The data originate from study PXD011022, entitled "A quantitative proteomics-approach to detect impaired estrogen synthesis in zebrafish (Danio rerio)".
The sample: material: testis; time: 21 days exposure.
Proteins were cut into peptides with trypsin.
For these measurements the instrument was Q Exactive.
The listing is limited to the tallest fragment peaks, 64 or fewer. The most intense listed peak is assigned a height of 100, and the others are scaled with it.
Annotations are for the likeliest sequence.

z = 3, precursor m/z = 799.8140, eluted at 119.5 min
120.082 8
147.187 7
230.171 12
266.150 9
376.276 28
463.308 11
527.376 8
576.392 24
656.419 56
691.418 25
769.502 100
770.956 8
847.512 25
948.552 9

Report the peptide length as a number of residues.
19 residues in total.

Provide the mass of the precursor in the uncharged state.
Take the m/z, subtract 1.00728, multiply what remains by 3, and you get 2396.420 Da.

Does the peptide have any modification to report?
Yes, report a TMT 6/10/11-plex tag on the N-terminus and a TMT 6/10/11-plex tag on K19.

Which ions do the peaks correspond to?
376.276 -> y1 +K[TMT6plex], 463.308 -> y2 +S, 576.392 -> y3 +L, 691.418 -> y4 +D, 847.512 -> y6 +GV, 948.552 -> y7 +T, 527.376 -> b3 +[TMT6plex]-LLA, 656.419 -> b4 +E, 769.502 -> b5 +L, 230.171 -> intact tag

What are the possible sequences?
[TMT6plex]-LLAELPVSVNALTGVDLSK[TMT6plex]
Reliability: firm, 99%